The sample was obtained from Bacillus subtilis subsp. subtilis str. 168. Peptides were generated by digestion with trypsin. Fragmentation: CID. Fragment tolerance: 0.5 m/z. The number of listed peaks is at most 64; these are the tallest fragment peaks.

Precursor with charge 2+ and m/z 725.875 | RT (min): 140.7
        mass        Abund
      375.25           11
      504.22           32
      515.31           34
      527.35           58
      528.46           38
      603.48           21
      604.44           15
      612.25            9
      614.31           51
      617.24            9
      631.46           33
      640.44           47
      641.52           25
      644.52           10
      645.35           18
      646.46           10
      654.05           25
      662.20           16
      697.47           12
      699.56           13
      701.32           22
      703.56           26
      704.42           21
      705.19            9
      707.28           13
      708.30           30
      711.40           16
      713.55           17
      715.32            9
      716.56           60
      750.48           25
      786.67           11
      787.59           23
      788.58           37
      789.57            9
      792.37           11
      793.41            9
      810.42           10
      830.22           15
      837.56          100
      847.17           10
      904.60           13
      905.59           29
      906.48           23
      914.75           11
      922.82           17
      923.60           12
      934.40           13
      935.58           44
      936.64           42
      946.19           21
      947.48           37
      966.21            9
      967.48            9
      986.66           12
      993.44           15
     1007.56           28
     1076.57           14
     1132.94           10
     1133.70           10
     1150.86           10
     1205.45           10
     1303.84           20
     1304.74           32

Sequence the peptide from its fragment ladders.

The precursor is at m/z 725.875, its charge is 2+, and its neutral mass is 1449.735 Da.

y series, reading in from the C-terminus, initial value water plus a proton (19.018):
y? 375.25: +356.23 = a stretch of undetermined residues
y? 504.22: +128.97 = E
y? 603.48: +99.26 = V
y? 750.48: +147.00 = F
y? 837.56: +87.08 = S
y? 1007.56: +170.00 = a gap, perhaps A + V, or G + L/I
Delta mass, final y ion to intact peptide (MH+): 443.18 = a stretch of undetermined residues

Here is the b series, read from the N-terminus and starting from a proton (1.007):
b? 515.31: +514.30 = a stretch of undetermined residues
b? 614.31: +99.00 = V
b? 701.32: +87.01 = S
b? 947.48: +246.16 = a gap, perhaps D + M, or F + V, or M(+15.99) + V
b? 1076.57: +129.09 = E
b? 1205.45: +128.88 = E
b? 1304.74: +99.29 = V
What remains between the final b ion and the whole peptide (MH+, less water)? 127.99 = K/Q

Between the cleavages of b 515.31 and y 1007.56, by the precursor mass: 71.12 = A

What the steps support is [443.18]AVSFVEEV(K/Q); they leave the rest open.

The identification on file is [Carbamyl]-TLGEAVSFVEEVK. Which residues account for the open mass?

443.18: [Carbamyl]-TLGE, 443.202 by calculation
Its calculated mass is 1449.735 Da, and the precursor gives 1449.735.

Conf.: fairly high
Assignments:
ion	m/z
y3	375.25
y4	504.22
y5	603.48
y6	750.48
y7	837.56
y9	1007.56
y12(2+)	654.05
b5	515.31
b6	614.31
b7	701.32
b9	947.48
b10	1076.57
b11	1205.45
b12	1304.74
prec-H2O(2+)	716.56